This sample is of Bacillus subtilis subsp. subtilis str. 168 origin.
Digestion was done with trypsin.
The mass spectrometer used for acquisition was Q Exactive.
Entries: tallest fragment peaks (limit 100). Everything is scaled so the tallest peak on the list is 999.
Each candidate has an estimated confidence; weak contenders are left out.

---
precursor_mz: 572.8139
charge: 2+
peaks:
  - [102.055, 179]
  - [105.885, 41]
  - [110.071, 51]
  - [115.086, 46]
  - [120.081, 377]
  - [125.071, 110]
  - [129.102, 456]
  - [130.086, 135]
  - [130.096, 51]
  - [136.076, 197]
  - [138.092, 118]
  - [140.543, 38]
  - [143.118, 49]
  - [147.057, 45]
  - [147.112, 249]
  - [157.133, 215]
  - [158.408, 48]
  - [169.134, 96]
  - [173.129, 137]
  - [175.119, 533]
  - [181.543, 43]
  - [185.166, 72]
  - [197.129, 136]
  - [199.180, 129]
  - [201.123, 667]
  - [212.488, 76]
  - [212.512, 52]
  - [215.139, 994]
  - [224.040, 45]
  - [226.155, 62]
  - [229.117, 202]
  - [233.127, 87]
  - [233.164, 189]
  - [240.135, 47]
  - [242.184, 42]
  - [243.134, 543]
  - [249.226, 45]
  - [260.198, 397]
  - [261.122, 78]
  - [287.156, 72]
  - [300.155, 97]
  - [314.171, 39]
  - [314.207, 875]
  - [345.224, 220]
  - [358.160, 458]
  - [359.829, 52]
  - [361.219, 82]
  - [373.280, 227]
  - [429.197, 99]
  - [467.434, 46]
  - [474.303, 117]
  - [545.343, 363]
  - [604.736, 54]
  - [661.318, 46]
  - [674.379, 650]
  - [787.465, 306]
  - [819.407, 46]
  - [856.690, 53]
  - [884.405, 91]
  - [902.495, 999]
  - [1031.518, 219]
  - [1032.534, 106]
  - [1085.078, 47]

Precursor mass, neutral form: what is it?
M = (m/z − 1.00728) × 2 = 1143.613 Da.

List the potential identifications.
LEDIEALSVR
How sure: 99%

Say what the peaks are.
102.06 is E immonium, 173.13 is LS-CO internal, 175.12 is y_1, 201.12 is LS internal, 215.14 is a_2, 229.12 is DI internal, 243.13 is b_2, 314.17 is IEA internal, 358.16 is b_3, 361.22 is y_3, 429.20 is DIEA internal, 474.30 is y_4, 545.34 is y_5, 674.38 is y_6, 787.47 is y_7, 902.50 is y_8

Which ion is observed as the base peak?
The identity of the m/z 902.495 peak is y_8: the last 8 residues (DIEALSVR), charge 1+.

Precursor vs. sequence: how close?
The error is -0.3 ppm, given a calculated m/z of 572.8141.

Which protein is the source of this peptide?
Putative sigma L-dependent transcriptional regulator YqiR (yqiR, P54529), residues 544 to 553.

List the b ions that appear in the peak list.
b2 and b3.